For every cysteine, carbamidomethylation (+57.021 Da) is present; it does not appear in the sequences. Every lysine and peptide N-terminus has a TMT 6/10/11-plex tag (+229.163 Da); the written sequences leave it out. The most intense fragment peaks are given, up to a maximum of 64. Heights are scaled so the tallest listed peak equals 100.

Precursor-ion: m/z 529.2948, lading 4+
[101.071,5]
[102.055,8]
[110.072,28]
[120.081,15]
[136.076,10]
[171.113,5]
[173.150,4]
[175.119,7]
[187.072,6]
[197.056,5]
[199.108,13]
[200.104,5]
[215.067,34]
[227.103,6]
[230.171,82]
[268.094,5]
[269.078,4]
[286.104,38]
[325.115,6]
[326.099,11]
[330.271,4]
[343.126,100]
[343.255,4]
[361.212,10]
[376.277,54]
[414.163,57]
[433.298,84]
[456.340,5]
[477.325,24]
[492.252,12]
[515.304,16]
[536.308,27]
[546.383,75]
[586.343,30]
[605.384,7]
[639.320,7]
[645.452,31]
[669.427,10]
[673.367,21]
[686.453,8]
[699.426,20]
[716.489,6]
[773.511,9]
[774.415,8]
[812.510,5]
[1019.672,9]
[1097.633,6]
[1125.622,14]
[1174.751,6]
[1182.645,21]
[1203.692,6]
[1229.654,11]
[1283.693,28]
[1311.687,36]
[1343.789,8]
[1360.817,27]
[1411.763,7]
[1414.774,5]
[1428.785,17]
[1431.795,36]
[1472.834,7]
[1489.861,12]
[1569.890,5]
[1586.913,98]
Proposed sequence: MMFEKGEPTQTK [firm]
Modifications: only the fixed ones | Chemical formula: C85[13C]12H159N18[15N]3O26S2 | Calculated monoisotopic mass: 2113.1520 Da | Precursor mass error: -0.9 ppm | Backbone bonds with an ion: 9 of 11 | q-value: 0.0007
Fragment matches:
101.071: Imm-Q
102.055: Imm-E
120.081: Imm-F
230.171: intact tag
361.212: b1
376.277: y1
477.325: y2
492.252: b2
605.384: y3
639.320: b3
1097.633: a5
1125.622: b5
1182.645: b6
1283.693: a7
1311.687: b7

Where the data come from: Taxonomy: Homo sapiens. Sample details: strain: iPSC line with NKX2-1 GFP and SFTPC tdTomato reporters; material: iPSC-derived alveolar epithelial type 2 cells; genotype: doxycycline-inducible KRAS G12D in AAVS1; extract: whole proteome; tmt mix: doxycycline vs vehicle. The protease used was trypsin. Note that the instrument was Q Exactive HF-X. The peak lists were processed by MaxQuant, which moves fragments of known charge to their 1+ m/z.